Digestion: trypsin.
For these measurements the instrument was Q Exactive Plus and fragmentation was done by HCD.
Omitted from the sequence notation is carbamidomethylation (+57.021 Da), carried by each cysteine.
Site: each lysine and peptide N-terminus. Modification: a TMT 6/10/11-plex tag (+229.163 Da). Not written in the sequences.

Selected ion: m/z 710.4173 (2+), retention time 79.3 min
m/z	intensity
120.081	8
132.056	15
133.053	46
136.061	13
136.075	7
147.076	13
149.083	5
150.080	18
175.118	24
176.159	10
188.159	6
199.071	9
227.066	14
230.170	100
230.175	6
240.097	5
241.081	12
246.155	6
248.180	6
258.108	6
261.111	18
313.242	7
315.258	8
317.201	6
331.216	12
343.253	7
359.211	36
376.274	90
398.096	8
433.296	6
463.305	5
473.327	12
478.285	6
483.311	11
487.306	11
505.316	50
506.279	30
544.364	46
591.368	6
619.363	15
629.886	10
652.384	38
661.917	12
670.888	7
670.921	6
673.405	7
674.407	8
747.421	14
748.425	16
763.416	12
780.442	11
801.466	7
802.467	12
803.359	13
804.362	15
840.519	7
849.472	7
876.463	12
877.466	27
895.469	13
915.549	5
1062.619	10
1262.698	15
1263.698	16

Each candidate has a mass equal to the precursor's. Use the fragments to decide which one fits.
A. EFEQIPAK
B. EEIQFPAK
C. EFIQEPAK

The answer is C.

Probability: 99%
Peak labels:
mz,ion
376.274,y(1)
544.364,y(3)
673.405,y(4)
801.466,y(5)
359.211,b(1)
506.279,b(2)
619.363,b(3)
747.421,b(4)
876.463,b(5)
331.216,a(1)
478.285,a(2)
591.368,a(3)
120.081,F immonium
230.170,whole tag